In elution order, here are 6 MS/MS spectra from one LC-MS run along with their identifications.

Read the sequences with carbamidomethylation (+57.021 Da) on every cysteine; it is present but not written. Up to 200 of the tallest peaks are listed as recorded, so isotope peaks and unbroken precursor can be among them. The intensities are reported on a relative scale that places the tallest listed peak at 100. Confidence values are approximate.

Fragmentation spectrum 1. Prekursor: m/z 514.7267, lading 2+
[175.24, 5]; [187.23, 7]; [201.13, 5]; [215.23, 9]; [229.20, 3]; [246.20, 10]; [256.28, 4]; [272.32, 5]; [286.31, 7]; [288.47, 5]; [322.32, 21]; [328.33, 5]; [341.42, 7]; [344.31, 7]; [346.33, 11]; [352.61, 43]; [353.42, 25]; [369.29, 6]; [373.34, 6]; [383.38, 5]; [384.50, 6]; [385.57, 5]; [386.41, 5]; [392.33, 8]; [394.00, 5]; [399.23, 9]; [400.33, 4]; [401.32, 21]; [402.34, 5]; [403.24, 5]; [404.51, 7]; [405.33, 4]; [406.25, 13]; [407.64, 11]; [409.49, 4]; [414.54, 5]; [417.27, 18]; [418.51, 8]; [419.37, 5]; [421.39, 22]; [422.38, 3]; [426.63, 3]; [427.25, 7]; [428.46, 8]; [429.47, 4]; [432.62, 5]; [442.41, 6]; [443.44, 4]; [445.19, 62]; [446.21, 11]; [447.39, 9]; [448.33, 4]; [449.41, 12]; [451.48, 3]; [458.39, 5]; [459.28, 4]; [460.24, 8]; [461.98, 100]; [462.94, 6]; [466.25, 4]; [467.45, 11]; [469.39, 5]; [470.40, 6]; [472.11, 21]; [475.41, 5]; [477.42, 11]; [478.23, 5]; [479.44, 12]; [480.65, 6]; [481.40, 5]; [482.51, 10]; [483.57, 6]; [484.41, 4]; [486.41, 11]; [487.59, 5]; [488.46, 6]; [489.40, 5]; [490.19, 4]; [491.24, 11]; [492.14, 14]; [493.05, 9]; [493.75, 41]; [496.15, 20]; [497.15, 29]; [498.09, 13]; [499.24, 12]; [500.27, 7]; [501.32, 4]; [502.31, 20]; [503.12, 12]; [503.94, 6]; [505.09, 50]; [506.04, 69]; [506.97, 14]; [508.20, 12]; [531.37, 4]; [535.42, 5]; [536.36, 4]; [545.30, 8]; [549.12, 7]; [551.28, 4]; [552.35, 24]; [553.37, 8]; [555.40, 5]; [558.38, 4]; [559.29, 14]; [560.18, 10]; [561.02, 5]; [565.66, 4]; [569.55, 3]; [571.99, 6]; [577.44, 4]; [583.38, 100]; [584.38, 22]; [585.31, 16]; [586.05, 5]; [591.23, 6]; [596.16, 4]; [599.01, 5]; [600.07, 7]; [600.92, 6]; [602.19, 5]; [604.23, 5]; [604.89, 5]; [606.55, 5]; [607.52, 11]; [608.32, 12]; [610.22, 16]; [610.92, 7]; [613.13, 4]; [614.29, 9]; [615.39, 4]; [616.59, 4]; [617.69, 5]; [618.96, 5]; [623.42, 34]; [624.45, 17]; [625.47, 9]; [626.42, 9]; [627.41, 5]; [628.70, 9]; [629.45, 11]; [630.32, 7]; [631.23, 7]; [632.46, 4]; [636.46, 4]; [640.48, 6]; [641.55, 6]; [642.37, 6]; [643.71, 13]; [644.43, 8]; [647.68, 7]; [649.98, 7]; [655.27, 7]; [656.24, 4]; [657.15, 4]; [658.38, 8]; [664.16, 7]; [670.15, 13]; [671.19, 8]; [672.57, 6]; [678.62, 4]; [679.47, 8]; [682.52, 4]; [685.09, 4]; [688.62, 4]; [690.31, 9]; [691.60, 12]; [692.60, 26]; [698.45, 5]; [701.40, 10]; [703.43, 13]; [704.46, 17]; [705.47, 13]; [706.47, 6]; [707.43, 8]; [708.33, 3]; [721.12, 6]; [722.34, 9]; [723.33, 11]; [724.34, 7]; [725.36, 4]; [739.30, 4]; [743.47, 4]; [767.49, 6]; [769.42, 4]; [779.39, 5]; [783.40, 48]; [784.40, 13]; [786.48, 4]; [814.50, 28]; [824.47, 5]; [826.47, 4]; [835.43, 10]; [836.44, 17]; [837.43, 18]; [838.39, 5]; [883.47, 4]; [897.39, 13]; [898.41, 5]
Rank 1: MNCAMVFR
Chance of being right: 99%
Runners-up: nothing close
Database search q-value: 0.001
Identified fragments: 175.24 (y1 +R), 322.32 (y2 +F), 421.39 (y3 +V), 552.35 (y4 +M), 623.42 (y5 +A), 783.40 (y6 +C), 897.39 (y7 +N), 449.41 (y7^2), 246.20 (b2 +MN), 406.25 (b3 +C), 608.32 (b5 +AM), 707.43 (b6 +V), 460.24 (b4-NH3), 591.23 (b5-NH3), 690.31 (b6-NH3), 836.44 (b7-H2O), 506.04 (precursor-H2O^2), 422.38 (y3 isotope), 553.37 (y4 isotope), 624.45 (y5 isotope), 708.33 (b6 isotope), 784.40 (y6 isotope), 898.41 (y7 isotope)

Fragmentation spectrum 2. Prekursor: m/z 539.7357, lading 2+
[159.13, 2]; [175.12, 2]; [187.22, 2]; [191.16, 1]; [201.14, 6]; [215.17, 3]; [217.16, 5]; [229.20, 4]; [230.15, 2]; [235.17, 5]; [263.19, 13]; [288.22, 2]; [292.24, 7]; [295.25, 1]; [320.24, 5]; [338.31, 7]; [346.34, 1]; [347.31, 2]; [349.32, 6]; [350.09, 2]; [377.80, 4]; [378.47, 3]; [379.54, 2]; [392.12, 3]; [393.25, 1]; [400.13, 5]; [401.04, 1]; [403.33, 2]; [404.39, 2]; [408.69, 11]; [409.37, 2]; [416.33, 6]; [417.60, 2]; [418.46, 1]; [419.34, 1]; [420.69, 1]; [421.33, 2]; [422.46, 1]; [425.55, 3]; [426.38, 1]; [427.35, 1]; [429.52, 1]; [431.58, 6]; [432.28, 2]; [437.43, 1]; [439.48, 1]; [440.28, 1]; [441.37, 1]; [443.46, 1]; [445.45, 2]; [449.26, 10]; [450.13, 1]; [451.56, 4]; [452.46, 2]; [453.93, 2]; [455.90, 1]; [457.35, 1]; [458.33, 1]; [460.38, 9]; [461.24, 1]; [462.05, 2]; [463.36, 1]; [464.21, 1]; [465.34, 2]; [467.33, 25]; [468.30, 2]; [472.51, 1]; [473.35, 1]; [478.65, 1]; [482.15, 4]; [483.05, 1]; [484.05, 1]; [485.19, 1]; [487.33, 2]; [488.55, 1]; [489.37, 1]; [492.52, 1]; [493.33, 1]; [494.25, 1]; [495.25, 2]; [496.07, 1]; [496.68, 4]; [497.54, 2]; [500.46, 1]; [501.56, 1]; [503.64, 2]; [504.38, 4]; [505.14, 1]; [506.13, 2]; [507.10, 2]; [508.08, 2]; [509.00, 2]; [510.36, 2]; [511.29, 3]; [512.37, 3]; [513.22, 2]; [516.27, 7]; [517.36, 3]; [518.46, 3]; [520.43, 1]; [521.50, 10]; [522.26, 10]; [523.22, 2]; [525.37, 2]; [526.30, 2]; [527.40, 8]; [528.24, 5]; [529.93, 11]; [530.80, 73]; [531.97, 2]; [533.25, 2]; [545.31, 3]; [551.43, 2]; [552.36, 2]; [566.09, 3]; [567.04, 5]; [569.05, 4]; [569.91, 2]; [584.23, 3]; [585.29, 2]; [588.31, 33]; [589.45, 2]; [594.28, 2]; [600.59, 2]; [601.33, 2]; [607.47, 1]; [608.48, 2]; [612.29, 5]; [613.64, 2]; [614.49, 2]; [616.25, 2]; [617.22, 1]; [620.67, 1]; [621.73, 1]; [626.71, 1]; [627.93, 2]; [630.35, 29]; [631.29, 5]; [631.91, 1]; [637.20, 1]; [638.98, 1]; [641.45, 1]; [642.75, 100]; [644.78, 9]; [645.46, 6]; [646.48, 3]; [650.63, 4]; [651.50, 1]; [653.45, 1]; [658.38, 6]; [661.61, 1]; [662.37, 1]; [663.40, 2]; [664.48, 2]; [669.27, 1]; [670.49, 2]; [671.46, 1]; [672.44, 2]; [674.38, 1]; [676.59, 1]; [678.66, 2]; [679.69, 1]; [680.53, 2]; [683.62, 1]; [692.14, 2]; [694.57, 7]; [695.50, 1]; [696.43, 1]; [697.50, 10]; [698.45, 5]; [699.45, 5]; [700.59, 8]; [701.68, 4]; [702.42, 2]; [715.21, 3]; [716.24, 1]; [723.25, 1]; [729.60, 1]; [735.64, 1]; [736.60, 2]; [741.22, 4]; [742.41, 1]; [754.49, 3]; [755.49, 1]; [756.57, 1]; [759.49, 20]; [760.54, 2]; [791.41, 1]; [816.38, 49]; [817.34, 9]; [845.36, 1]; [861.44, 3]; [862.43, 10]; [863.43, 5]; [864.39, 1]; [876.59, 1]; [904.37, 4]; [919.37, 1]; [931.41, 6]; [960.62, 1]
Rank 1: FDWYEYR
Chance of being right: 99%
Runners-up: nothing close
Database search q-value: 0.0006
Protein's organism: Magallana gigas
Identified fragments: 175.12 (y1 +R), 338.31 (y2 +Y), 467.33 (y3 +E), 630.35 (y4 +Y), 816.38 (y5 +W), 408.69 (y5^2), 931.41 (y6 +D), 263.19 (b2 +FD), 449.26 (b3 +W), 904.37 (b6 +YEY), 320.24 (y2-H2O), 594.28 (b4-H2O), 235.17 (a2), 421.33 (a3), 530.80 (precursor-H2O^2), 159.13 (imm(W)), 450.13 (b3 isotope), 468.30 (y3 isotope), 631.29 (y4 isotope), 817.34 (y5 isotope)

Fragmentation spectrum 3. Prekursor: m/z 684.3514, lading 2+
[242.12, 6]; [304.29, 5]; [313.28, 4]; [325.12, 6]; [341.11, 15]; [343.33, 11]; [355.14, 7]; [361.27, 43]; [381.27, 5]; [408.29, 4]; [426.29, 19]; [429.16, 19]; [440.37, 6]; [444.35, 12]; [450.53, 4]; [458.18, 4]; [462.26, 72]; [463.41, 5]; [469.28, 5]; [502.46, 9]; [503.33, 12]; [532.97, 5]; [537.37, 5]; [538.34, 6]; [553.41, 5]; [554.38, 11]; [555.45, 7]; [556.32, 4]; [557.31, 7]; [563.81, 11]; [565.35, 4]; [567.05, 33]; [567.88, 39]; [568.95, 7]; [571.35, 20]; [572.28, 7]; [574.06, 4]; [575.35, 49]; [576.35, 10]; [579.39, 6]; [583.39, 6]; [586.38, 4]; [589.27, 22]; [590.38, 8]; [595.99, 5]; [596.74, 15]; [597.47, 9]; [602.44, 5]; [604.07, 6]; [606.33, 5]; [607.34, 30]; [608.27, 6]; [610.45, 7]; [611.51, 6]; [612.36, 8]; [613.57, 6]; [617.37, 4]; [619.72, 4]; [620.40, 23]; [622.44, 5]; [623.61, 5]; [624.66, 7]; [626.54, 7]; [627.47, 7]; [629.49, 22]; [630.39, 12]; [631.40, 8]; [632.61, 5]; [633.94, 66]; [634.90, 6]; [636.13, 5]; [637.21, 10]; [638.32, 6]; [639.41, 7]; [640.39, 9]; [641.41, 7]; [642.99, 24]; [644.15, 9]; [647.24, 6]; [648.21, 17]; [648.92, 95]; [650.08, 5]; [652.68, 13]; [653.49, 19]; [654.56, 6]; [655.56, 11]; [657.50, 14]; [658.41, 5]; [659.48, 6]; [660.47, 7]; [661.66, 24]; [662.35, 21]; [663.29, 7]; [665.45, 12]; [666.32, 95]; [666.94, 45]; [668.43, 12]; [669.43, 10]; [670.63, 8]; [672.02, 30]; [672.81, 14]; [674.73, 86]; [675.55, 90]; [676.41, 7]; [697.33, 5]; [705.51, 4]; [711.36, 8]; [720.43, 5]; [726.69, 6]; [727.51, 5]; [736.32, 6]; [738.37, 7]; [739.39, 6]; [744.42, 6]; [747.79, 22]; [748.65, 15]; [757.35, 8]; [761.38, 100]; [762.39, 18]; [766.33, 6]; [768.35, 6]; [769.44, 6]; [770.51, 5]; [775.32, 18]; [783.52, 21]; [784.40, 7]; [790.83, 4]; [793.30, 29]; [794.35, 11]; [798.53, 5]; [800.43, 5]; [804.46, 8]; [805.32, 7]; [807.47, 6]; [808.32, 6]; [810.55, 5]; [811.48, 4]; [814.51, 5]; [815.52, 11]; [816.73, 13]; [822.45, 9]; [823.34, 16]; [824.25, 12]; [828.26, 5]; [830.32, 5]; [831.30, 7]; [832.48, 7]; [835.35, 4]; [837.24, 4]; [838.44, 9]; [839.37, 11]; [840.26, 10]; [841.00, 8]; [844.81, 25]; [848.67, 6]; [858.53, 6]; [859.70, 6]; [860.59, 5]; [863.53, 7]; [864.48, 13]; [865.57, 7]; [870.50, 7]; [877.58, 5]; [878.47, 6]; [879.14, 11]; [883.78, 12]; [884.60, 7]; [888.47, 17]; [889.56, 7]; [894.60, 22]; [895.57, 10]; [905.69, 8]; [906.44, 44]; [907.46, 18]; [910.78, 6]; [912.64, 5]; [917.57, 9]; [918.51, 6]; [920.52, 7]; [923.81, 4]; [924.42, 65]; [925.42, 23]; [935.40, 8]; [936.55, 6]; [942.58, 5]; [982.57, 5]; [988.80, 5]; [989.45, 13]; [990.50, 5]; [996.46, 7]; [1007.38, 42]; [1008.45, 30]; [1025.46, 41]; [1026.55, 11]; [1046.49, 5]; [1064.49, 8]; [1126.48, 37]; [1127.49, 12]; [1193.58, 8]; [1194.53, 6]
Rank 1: GAITTYWLTGER
Chance of being right: 99%
Runners-up: nothing close
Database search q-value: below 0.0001
Protein's organism: Magallana gigas
Identified fragments: 361.27 (y3 +GER), 462.26 (y4 +T), 575.35 (y5 +L), 761.38 (y6 +W), 924.42 (y7 +Y), 1025.46 (y8 +T), 1126.48 (y9 +T), 563.81 (y9^2), 620.40 (y10^2 +I), 242.12 (b3 +GAI), 444.35 (b5 +TT), 607.34 (b6 +Y), 793.30 (b7 +W), 906.44 (b8 +L), 1007.38 (b9 +T), 1064.49 (b10 +G), 1193.58 (b11 +E), 325.12 (b4-H2O), 426.29 (b5-H2O), 589.27 (b6-H2O), 775.32 (b7-H2O), 888.47 (b8-H2O), 989.45 (b9-H2O), 1046.49 (b10-H2O), 675.55 (precursor-H2O^2), 463.41 (y4 isotope), 576.35 (y5 isotope), 590.38 (b6-H2O isotope), 608.27 (b6 isotope), 762.39 (y6 isotope), 794.35 (b7 isotope), 889.56 (b8-H2O isotope), 907.46 (b8 isotope), 925.42 (y7 isotope), 990.50 (b9-H2O isotope), 1008.45 (b9 isotope), 1026.55 (y8 isotope), 1127.49 (y9 isotope), 1194.53 (b11 isotope)

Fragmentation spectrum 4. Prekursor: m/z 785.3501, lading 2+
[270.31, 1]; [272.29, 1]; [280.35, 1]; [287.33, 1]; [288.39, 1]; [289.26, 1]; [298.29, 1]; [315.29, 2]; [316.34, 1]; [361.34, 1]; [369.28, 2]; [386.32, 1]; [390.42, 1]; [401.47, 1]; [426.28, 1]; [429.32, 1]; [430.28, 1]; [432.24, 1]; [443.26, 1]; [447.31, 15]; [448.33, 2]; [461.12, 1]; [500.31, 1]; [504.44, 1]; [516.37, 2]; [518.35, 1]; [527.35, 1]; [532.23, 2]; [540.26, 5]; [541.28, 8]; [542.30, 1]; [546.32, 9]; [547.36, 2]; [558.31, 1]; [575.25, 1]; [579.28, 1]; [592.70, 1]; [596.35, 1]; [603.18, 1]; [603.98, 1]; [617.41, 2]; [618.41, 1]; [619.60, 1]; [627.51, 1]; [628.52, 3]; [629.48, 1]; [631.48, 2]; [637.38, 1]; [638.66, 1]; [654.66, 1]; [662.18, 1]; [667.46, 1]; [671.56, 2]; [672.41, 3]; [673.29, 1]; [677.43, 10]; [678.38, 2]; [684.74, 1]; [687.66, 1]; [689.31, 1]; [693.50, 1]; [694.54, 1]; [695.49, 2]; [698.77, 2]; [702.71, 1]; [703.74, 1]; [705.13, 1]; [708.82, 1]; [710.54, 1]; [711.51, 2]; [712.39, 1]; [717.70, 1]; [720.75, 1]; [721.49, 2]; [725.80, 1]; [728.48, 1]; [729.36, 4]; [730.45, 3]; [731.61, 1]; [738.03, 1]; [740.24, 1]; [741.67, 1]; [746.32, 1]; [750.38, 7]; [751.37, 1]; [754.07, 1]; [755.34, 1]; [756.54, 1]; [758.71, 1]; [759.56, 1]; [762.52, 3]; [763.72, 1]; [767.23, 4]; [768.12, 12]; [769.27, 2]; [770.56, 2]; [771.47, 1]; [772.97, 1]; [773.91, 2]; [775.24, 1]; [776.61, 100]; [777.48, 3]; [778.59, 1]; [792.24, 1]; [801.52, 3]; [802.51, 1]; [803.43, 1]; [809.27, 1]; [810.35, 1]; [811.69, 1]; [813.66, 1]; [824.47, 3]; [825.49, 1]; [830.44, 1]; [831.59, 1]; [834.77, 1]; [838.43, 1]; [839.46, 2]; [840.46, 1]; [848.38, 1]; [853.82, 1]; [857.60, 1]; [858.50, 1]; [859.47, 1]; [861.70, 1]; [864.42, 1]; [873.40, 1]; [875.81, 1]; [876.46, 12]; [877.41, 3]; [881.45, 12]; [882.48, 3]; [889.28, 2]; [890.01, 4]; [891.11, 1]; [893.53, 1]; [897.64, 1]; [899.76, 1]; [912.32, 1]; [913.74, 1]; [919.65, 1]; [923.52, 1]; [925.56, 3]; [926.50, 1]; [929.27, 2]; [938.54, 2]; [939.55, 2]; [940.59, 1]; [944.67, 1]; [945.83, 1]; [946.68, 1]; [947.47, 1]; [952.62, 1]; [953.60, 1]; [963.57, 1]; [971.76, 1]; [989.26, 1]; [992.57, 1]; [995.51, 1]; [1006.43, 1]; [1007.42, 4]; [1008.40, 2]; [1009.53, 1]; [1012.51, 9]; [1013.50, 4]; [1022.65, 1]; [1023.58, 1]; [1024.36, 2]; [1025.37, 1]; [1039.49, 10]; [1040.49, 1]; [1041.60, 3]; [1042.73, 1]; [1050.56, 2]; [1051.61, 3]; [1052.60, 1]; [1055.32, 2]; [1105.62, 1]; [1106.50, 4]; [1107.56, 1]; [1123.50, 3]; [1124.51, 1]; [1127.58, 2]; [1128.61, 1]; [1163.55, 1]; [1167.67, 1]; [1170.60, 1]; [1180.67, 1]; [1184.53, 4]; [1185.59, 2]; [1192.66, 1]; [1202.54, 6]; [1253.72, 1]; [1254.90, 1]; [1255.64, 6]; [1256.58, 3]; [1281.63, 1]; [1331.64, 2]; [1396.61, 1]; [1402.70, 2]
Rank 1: QWAGDMGFMVGTNR
Chance of being right: 99%
Runners-up: nothing close
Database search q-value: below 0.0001
Protein's organism: Magallana gigas
Identified fragments: 447.31 (y4), 546.32 (y5 +V), 677.43 (y6 +M), 824.47 (y7 +F), 881.45 (y8 +G), 1012.51 (y9 +M), 1184.53 (y11 +GD), 1255.64 (y12 +A), 628.52 (y12^2), 1123.50 (b10), 369.28 (b3-NH3), 540.26 (b5-H2O), 541.28 (b5-NH3), 672.41 (b6-NH3), 729.36 (b7-NH3), 876.46 (b8-NH3), 1007.42 (b9-NH3), 1106.50 (b10-NH3), 776.61 (precursor-H2O^2), 448.33 (y4 isotope), 542.30 (b5-NH3 isotope), 547.36 (y5 isotope), 673.29 (b6-NH3 isotope), 678.38 (y6 isotope), 825.49 (y7 isotope), 877.41 (b8-NH3 isotope), 882.48 (y8 isotope), 1008.40 (b9-NH3 isotope), 1013.50 (y9 isotope), 1107.56 (b10-NH3 isotope), 1124.51 (b10 isotope), 1185.59 (y11 isotope), 1256.58 (y12 isotope)

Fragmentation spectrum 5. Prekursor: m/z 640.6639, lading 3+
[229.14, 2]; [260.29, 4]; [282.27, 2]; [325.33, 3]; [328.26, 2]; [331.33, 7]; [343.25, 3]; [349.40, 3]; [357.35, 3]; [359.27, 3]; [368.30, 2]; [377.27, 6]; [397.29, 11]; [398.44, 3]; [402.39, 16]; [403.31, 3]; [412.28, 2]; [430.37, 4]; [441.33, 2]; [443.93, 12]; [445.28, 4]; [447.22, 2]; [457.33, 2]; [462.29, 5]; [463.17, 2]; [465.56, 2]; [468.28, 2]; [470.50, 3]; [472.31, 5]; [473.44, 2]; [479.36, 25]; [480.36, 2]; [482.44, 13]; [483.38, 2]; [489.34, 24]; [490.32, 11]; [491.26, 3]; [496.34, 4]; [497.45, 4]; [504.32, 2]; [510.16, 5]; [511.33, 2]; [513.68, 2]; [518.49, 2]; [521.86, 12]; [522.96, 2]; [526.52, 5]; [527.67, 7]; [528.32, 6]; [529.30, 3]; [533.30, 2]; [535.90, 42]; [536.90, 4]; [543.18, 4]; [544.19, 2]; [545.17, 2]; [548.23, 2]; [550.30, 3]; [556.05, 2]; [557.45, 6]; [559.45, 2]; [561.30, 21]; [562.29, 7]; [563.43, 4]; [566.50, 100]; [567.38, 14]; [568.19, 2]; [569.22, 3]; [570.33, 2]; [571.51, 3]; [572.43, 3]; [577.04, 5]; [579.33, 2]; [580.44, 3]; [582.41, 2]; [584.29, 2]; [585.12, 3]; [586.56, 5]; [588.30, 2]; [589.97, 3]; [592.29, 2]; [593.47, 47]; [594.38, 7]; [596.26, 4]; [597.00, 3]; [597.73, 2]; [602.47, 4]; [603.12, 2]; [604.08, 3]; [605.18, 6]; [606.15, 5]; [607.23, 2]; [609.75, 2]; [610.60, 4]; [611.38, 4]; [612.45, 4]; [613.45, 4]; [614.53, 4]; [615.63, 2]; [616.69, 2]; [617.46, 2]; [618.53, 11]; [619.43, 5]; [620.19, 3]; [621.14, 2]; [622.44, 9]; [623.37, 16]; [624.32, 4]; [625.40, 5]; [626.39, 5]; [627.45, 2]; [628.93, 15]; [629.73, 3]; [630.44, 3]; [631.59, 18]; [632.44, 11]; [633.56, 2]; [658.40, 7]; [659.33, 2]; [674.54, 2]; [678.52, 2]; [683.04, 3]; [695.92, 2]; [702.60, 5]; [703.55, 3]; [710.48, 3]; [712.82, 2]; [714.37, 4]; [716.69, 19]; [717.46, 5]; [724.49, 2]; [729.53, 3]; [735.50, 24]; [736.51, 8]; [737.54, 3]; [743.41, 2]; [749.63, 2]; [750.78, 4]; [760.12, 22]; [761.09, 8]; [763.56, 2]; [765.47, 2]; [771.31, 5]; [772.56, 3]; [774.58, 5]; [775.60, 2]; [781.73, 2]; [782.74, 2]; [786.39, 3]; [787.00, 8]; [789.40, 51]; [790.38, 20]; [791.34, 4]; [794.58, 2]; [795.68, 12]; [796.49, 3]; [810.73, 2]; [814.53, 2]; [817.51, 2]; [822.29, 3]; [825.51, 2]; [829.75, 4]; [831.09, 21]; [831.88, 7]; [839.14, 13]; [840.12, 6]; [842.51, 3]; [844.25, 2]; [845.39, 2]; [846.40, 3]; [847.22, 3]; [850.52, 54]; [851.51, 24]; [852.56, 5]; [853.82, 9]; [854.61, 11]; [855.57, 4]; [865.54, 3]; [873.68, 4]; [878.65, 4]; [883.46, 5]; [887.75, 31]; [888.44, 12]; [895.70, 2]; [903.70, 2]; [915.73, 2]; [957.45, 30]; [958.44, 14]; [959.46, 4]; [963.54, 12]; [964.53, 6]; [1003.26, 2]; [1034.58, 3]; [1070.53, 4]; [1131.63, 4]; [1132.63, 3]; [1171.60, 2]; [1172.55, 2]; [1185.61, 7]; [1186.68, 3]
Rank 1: DIKGDEMPAIDVFSAAIK
Chance of being right: 99%
Runners-up: nothing close
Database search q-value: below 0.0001
Identified fragments: 260.29 (y2 +IK), 331.33 (y3 +A), 402.39 (y4 +A), 489.34 (y5 +S), 735.50 (y7 +VF), 850.52 (y8 +D), 963.54 (y9 +I), 482.44 (y9^2), 566.50 (y11^2 +PA), 229.14 (b2 +DI), 357.35 (b3 +K), 658.40 (b6 +GDE), 789.40 (b7 +M), 443.93 (b8^2 +P), 957.45 (b9 +A), 479.36 (b9^2), 1070.53 (b10 +I), 535.90 (b10^2), 1185.61 (b11 +D), 593.47 (b11^2), 716.69 (b13^2 +VF), 760.12 (b14^2 +S), 795.68 (b15^2 +A), 831.09 (b16^2 +A), 887.75 (b17^2 +I), 397.29 (b4-NH3), 398.44 (b4-NH3 isotope), 403.31 (y4 isotope), 659.33 (b6 isotope), 736.51 (y7 isotope), 790.38 (b7 isotope), 851.51 (y8 isotope), 958.44 (b9 isotope), 964.53 (y9 isotope), 1186.68 (b11 isotope)

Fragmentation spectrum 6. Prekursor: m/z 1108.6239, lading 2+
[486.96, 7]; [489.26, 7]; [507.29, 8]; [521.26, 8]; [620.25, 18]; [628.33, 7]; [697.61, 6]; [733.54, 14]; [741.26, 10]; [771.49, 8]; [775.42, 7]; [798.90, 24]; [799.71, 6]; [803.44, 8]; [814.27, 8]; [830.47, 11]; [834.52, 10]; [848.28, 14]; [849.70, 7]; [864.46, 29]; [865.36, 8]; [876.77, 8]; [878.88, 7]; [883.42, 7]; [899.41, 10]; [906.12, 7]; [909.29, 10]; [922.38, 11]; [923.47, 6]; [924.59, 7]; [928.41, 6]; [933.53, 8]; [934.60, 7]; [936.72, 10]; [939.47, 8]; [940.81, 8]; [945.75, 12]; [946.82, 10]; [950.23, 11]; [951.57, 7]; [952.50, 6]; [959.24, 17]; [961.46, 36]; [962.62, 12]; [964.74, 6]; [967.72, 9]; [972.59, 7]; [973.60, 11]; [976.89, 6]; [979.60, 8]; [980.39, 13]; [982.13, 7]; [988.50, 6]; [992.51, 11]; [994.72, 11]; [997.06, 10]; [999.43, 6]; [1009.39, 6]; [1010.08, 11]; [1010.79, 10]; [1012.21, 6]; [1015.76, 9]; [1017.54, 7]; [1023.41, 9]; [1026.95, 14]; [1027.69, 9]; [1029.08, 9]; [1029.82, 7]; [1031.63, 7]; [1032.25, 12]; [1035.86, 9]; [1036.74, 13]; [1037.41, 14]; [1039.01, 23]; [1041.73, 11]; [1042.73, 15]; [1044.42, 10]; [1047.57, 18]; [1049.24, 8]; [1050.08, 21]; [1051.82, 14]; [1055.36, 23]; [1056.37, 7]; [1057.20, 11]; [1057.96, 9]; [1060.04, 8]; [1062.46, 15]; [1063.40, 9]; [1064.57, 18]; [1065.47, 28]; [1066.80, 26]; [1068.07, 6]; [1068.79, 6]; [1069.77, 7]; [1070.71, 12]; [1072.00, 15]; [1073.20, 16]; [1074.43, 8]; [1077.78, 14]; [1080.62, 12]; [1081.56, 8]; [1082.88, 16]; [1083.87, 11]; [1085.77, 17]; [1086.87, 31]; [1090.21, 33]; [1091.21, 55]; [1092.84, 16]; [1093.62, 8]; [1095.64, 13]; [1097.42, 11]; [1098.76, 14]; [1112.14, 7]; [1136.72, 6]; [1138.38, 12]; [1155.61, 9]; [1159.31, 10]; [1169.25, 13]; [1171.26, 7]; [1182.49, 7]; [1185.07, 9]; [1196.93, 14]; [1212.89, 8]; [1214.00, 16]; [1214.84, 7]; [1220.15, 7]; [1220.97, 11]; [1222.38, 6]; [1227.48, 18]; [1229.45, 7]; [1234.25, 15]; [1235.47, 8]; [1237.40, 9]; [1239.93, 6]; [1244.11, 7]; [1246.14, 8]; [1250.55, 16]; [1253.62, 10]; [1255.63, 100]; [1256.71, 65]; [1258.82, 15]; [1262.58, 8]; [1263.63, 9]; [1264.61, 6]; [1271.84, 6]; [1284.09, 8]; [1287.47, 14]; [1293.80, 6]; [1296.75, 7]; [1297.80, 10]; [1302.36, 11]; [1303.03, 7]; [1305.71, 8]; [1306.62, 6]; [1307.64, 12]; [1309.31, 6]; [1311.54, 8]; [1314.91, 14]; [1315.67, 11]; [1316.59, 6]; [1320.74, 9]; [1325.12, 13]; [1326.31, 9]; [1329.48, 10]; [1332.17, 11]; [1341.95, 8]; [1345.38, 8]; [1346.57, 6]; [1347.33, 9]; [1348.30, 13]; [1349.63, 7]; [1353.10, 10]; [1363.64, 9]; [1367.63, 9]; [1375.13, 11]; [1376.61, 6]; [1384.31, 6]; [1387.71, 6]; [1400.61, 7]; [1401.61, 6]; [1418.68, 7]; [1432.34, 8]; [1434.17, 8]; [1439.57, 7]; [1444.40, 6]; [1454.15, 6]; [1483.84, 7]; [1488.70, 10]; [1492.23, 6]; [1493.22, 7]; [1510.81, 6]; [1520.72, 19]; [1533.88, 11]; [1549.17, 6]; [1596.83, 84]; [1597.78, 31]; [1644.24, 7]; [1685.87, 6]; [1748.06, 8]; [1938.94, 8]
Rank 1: VLIYMPMIPQAIIAMLATAR
Chance of being right: 90%
Runners-up: nothing close
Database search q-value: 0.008
Identified fragments: 1255.63 (y12), 628.33 (y12^2), 1596.83 (y15 +PMI), 798.90 (y15^2), 864.46 (y16^2 +M), 489.26 (b4), 620.25 (b5 +M), 848.28 (b7 +PM), 961.46 (b8 +I), 1483.84 (b13), 1685.87 (b15 +AM), 933.53 (a8), 962.62 (b8 isotope), 1256.71 (y12 isotope), 1597.78 (y15 isotope)

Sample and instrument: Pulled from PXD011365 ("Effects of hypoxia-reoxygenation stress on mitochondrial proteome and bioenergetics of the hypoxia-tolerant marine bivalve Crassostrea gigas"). The sample derives from Magallana gigas. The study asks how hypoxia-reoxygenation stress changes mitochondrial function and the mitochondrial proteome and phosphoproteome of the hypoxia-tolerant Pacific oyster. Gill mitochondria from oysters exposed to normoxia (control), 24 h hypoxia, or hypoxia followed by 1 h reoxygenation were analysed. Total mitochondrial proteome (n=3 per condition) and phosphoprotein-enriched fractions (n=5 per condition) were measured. Experimental condition: material: gill mitochondria; extract: phosphoprotein-enriched mitochondrial proteins. The digestion used trypsin. Fragmentation | CID. The fragment scans are low resolution (about ±0.5 m/z).